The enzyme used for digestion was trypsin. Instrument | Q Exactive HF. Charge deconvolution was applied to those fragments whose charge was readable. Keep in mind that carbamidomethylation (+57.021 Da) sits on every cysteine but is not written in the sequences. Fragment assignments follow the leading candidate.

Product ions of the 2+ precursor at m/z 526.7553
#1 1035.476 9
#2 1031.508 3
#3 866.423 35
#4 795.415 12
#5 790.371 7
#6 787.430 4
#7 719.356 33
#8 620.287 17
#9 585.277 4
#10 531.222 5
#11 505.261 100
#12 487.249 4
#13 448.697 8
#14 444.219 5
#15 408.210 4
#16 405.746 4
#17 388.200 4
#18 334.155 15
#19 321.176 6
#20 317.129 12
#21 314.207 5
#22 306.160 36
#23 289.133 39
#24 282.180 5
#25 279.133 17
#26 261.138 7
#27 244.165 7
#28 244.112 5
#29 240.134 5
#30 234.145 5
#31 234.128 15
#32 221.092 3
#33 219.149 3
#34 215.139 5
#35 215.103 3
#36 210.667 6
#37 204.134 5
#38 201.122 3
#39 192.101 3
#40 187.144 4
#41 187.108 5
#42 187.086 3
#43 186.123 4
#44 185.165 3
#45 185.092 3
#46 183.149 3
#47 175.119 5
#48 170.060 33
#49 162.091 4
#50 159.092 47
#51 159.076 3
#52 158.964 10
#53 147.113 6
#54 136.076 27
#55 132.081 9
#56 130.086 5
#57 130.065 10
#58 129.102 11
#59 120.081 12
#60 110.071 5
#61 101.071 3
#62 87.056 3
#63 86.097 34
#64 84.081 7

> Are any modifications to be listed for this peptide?
No modifications to list.

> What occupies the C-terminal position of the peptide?
K, that is, lysine.

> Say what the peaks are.
| m/z | ion |
|---|---|
| 147.113 | y(1) +K |
| 234.145 | y(2) +S |
| 321.176 | y(3) +S |
| 408.210 | y(4) +S |
| 505.261 | y(5) +P |
| 620.287 | y(6) +D |
| 719.356 | y(7) +V |
| 866.423 | y(8) +F |
| 334.155 | b(2) +WF |
| 129.102 | y(1)-H2O |
| 130.086 | y(1)-NH3 |
| 487.249 | y(5)-H2O |
| 306.160 | a(2) |
| 185.092 | internal PS |
| 187.108 | internal VD-CO |
| 215.103 | internal VD |
| 84.081 | Imm-K-NH3 |
| 120.081 | Imm-F |
| 159.092 | Imm-W |

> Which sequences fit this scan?
WFVDPSSSK
Probability: 99%
Lower-ranked matches: none close